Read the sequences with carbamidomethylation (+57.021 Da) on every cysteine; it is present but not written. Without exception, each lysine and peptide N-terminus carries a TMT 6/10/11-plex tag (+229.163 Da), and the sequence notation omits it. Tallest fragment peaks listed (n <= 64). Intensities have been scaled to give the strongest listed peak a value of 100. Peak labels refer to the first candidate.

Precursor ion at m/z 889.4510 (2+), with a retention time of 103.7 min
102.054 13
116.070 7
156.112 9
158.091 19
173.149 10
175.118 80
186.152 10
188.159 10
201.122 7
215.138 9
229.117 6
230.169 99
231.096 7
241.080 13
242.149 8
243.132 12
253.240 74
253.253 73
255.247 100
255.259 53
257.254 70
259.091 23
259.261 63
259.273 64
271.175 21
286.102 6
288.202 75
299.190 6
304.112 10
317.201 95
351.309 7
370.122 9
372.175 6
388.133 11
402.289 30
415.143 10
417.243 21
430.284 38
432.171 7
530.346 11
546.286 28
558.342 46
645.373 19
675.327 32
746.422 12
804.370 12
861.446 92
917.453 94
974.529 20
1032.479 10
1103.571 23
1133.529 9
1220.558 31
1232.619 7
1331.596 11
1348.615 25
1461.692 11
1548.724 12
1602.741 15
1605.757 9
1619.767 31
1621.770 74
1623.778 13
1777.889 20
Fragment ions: y1 (175.12); y2 (288.20); y3 (417.24); y4 (546.29); y5 (675.33); y6 (804.37); y7 (917.45); y8 (1032.48); y9 (1133.53); y10 (1220.56); y11 (1348.62); y12 (1461.69); b1 (317.20); b2 (430.28); b3 (558.34); b4 (645.37); b5 (746.42); b6 (861.45); b7 (974.53); b8 (1103.57); b9 (1232.62); y1-NH3 (158.09); y2-NH3 (271.18); y11-NH3 (1331.60); a2 (402.29); a3 (530.35); p (1777.89); internal DL-CO (201.12); internal LE-CO (215.14); internal DL (229.12); internal EE-CO (231.10); internal EE-H2O (241.08); internal IQ (242.15); internal LE (243.13); internal EE (259.09); internal STD-H2O (286.10); internal STD (304.11); internal EEE-H2O (370.12); internal LEE (372.18); internal EEE (388.13); internal QSTD (432.17); immonium E (102.05); cleaved tag (230.17)
Potential peptides:
  SIQSTDLEEEELR [0.99]
Modifications: only the fixed ones
Elemental formula: C71[13C]4H125N18[15N]O30
Calculated mass: 1776.8944 Da
Precursor mass error: -3.9 ppm
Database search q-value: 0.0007
From protein: Protein PET100 homolog, mitochondrial (MGAL_10B004837, A0A8B6C9D4)
Precursor neutral mass: 1776.887 Da

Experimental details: The sample is from Mytilus galloprovincialis. Sample details: material: oocytes; multiplexed conditions: seawater control, DMSO 1.5 M, ethylene glycol 1.5 M, each cryoprotectant with flash freezing or monitored slow freezing; fraction: 1. Peptides were generated by digestion with trypsin. Note that the instrument was LTQ Orbitrap Elite.